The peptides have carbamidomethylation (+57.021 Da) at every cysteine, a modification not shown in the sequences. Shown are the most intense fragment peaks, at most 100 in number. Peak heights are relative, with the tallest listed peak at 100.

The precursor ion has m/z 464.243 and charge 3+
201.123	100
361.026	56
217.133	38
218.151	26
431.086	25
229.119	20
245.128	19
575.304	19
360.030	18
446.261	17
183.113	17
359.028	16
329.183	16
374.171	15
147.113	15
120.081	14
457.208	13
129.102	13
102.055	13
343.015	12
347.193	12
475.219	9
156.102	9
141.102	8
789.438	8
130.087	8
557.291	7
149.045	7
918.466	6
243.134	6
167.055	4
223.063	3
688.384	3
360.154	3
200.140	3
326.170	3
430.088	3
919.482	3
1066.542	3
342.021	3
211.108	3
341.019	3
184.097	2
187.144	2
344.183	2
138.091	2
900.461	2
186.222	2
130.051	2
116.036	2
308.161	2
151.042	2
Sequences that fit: {"DLPFETLEVEAK": 0.99}
Formula: C63H99N13O22
Cleavages seen: 9 of 11
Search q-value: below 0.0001
Species: Homo sapiens
Precursor neutral mass: 1389.707 Da
Peak assignments: 201.12 [a2], 217.13 [int. PF-CO], 218.15 [y2], 229.12 [b2], 245.13 [int. PF], 575.30 [y5], 446.26 [y4], 329.18 [y3-H2O], 374.17 [int. PFE], 147.11 [y1], 120.08 [imm(F)], 129.10 [y1-H2O], 102.06 [imm(E)], 347.19 [y3], 475.22 [int. PFET], 789.44 [y7], 130.09 [y1-NH3], 557.29 [y5-H2O], 243.13 [int. LE], 688.38 [y6], 200.14 [y2-H2O], 326.17 [b3], 211.11 [b2-H2O], 344.18 [int. ETL], 900.46 [y8-H2O], 308.16 [b3-H2O]

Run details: Species of origin: Homo sapiens. Sample conditions: strain: HEK293T; material: cells; treatment: paclitaxel (mitotic arrest); time: mitosis; medium: DMEM with 10% fetal bovine serum; extract: anti-FLAG immunoprecipitation, in-gel digest. Peptides were produced with trypsin as the protease. These are HCD spectra acquired on Q Exactive HF.